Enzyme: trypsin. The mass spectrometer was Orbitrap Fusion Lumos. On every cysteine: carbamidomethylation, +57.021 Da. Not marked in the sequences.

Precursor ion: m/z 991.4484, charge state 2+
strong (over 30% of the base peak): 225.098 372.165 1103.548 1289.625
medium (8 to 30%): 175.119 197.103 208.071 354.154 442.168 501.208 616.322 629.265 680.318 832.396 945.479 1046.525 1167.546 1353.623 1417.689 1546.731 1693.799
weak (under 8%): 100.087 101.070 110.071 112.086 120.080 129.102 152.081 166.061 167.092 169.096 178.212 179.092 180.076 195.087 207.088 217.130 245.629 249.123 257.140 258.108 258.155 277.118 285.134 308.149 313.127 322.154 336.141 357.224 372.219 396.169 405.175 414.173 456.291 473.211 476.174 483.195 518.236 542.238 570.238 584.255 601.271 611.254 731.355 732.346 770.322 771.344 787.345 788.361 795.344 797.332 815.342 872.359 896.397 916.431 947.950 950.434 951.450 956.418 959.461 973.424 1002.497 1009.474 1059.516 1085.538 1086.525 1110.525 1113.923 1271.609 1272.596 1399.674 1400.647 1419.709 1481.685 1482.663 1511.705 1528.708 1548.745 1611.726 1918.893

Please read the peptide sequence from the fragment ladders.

Precursor: m/z 991.4484; charge: 2+; neutral mass: 1980.882 Da.

The y ladder begins at 19.018 (water plus a proton) and is read from the C-terminus:
y1 175.119: +156.101 = R
y2 322.154: +147.035 = M(+15.99)
y(n) 680.318: +358.164 = a stretch of undetermined residues
y(n) 795.344: +115.026 = D
y(n) 896.397: +101.053 = T
y(n) 1009.474: +113.077 = L/I
y(n) 1110.525: +101.051 = T
y(n) 1167.546: +57.021 = G
y(n) 1353.623: +186.077 = W
y(n) 1481.685: +128.062 = Q
What is left from the last y ion to MH+: 500.20 = a stretch of undetermined residues

b ions: N-terminus first, starting mass one proton (1.007):
b2 225.098: +224.091 = possibly H + S
b3 372.165: +147.067 = F
b4 501.208: +129.043 = E
b5 629.265: +128.057 = Q
b6 815.342: +186.077 = W
b7 872.359: +57.017 = G
b8 973.424: +101.065 = T

Together the steps give [224.091 Da]FEQWGTLTD[358.164 Da]M(ox)R, with each open stretch written as its mass. I and L are not distinguished.

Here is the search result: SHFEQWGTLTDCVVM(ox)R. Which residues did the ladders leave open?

Gap 224.091 -> SH (224.091)
Gap 358.164 -> C(cam)VV (358.167)
Peptide mass: 1980.882 Da (calculated).

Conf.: 99%
Identified fragments: 101.07 imm Q, 110.07 imm H, 112.09 imm R-NH3, 120.08 imm F, 175.12 y1, 197.10 a2, 207.09 b2-H2O, 225.10 b2, 249.12 int FE-CO, 257.14 int HF-CO, 258.11 int EQ, 258.16 y2-CH4SO, 277.12 int FE, 285.13 int HF, 322.15 y2, 354.15 b3-H2O, 357.22 y3-CH4SO, 372.17 b3, 405.18 int FEQ, 414.17 int HFE, 456.29 y4-CH4SO, 473.21 a4, 483.20 b4-H2O, 501.21 b4, 542.24 int HFEQ, 601.27 a5, 611.25 b5-H2O, 616.32 y5-CH4SO, 629.27 b5, 680.32 y5, 732.35 y12-H2O++, 787.35 a6, 795.34 y6, 797.33 b6-H2O, 815.34 b6, 832.40 y7-CH4SO, 872.36 b7, 896.40 y7, 945.48 y8-CH4SO, 973.42 b8, 1009.47 y8, 1046.53 y9-CH4SO, 1103.55 y10-CH4SO, 1110.53 y9, 1167.55 y10, 1289.63 y11-CH4SO, 1353.62 y11, 1417.69 y12-CH4SO, 1481.69 y12, 1546.73 y13-CH4SO, 1693.80 y14-CH4SO